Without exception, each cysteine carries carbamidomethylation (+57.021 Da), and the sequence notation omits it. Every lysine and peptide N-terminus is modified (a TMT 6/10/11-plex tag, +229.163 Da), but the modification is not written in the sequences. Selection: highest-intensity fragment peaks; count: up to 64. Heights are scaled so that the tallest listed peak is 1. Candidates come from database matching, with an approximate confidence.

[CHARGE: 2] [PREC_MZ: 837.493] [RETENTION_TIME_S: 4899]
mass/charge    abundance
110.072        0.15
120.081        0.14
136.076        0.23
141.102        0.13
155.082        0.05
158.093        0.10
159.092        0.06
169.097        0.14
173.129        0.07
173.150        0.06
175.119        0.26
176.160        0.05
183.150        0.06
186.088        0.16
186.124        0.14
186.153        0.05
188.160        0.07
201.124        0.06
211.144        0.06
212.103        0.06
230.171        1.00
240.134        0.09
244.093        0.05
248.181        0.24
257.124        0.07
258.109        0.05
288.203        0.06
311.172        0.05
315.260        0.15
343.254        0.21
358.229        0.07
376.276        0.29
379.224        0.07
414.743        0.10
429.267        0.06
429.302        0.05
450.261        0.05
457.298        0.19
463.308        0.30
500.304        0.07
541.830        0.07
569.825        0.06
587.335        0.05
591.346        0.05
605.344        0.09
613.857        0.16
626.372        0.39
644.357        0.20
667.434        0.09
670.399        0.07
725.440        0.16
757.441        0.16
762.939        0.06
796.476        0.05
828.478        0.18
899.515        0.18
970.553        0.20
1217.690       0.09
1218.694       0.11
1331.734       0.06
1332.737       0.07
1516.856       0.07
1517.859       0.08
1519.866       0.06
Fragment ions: imm Y (136.076) | y1-NH3 (158.093) | y1 (175.119) | cleaved tag (230.171) | y2 (288.203) | a1 (315.260) | b1 (343.254) | y6²⁺ (358.229) | a2 (429.302) | b2 (457.298) | b4 (667.434) | y10 (1217.690) | y10+i (1218.694) | y11 (1331.734) | y11+i (1332.737)
Sequences that fit:
* LNPLYEQLVSLR [secure, 98%]
Monoisotopic mass: 1672.9715 Da
Explained intensity: 34%
Bond coverage: 6 of 11
Residues whose order the peaks leave open: P3-L4, Y5-E6, Q7-S10

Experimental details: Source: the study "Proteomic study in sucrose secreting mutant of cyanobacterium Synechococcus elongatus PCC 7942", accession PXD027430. The sample originates from Synechococcus elongatus PCC 7942 = FACHB-805. Recorded for this sample: strain: PCC 7942. Digestion protease: trypsin. MS used: Q Exactive HF.